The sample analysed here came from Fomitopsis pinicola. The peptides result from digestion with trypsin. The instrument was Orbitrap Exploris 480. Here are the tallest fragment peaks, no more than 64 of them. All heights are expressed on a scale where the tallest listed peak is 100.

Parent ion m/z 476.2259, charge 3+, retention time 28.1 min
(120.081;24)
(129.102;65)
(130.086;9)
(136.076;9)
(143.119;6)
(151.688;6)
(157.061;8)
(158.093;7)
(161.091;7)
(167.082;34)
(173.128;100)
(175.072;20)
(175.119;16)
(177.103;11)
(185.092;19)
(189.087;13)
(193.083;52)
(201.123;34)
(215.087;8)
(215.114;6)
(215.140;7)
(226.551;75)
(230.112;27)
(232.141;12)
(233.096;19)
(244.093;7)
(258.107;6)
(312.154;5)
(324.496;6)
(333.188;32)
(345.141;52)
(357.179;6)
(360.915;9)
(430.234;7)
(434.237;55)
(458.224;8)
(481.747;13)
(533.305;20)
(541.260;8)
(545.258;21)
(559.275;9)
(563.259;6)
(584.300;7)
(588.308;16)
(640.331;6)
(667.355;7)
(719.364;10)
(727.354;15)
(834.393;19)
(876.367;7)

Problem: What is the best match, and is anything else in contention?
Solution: EMGFKDGEVTTGR
Reliability: 0.99

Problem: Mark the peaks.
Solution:
m/z 175.119: y1
m/z 232.141: y2
m/z 333.188: y3
m/z 434.237: y4
m/z 533.305: y5
m/z 719.364: y7
m/z 834.393: y8
m/z 481.747: y9²⁺
m/z 158.093: y1-NH3
m/z 215.114: y2-NH3
m/z 233.096: a2
m/z 120.081: immonium F

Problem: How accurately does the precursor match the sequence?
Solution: That is an error of 0.0 ppm, since the calculated m/z is 476.2259.

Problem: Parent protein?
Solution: Intradiol ring-cleavage dioxygenases domain-containing protein (FOMPIDRAFT_1123737, S8FNJ1, Fomitopsis schrenkii), residues 303 to 315.

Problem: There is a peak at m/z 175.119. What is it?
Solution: You are looking at y1 at m/z 175.119, which corresponds to the last residue (R), charge 1+.